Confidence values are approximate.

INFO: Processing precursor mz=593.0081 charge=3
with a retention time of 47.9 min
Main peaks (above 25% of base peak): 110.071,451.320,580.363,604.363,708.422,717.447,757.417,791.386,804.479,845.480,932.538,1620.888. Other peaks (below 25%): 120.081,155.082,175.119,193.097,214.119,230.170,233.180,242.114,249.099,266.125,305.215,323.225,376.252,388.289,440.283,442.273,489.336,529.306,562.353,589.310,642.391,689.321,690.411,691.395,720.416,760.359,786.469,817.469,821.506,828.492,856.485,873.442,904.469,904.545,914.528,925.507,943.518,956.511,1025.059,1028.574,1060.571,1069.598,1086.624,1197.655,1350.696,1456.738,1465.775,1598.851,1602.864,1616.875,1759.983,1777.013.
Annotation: y1 +K(tmtpro) at 451.320 | y2 +E at 580.363 | y3 +Q at 708.422 | y4 +H at 845.480 | y6 +SQ at 1060.571 | b1 +(tmtpro)-A at 376.252 | b2 +L at 489.336 | b3 +D at 604.363 | b4 +L at 717.447 | b5 +S at 804.479 | b6 +Q at 932.538 | b7 +H at 1069.598 | b8 +Q at 1197.655 | y2-18 at 562.353 | y3-18 at 690.411 | y3-17 at 691.395 | y5-17 at 956.511 | b5-18 at 786.469 | b6-18 at 914.528 | a6 at 904.545 | precursor at 1777.013 | QH internal at 266.125 | immonium H at 110.071 | tag ion at 305.215
Proposed sequence: (tmtpro)-ALDLSQHQEK(tmtpro)
Confidence: 99%
Mods: a TMTpro tag on the N-terminus and a TMTpro tag on K10; Chemical formula: C65[13C]14H131N17[15N]4O24; Share of listed intensity explained: 55%; Cleavages seen: 9 of 9; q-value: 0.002; Species: Rattus norvegicus; Peptide ends: one end was not made by the enzyme; Residues the ladder does not order: none

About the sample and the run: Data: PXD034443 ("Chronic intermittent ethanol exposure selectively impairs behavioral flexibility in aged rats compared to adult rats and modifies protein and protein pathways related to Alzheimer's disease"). Source organism: Rattus norvegicus. Experimental condition: material: hippocampus; time: young adult (8 weeks old at start); tmt mix: ethanol gavage and water gavage rats; fraction: 2. The digesting enzyme was trypsin. Run on Q Exactive HF.